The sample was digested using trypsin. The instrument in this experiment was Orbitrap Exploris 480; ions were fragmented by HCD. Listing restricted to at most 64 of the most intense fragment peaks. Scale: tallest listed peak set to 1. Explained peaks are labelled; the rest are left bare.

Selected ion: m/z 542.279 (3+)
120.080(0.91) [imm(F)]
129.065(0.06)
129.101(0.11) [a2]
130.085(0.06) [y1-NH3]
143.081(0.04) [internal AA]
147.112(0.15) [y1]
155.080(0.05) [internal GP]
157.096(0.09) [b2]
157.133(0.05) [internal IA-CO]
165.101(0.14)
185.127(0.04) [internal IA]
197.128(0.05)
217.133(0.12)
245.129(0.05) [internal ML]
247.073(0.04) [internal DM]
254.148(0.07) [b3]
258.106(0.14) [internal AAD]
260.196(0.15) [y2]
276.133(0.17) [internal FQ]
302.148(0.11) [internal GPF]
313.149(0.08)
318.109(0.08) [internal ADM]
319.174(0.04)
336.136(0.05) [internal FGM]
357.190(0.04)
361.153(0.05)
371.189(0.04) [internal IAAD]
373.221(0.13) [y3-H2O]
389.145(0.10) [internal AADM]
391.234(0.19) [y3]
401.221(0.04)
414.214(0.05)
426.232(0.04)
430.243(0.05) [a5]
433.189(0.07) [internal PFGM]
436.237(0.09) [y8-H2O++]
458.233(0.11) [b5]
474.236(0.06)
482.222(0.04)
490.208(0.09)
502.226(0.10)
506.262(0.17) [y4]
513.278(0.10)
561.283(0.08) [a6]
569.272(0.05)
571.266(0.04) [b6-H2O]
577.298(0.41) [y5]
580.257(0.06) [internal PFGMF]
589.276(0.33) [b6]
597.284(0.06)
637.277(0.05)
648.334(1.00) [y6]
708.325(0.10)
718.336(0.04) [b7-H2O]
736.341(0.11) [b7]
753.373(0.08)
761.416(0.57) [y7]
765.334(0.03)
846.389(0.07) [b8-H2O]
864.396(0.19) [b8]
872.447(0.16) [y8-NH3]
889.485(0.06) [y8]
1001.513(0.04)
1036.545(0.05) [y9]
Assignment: VGPFGMFQIAADMLK (99%)
Theoretical neutral mass: 1623.8153 Da
Explained intensity: 81%
Measured neutral mass: 1623.815 Da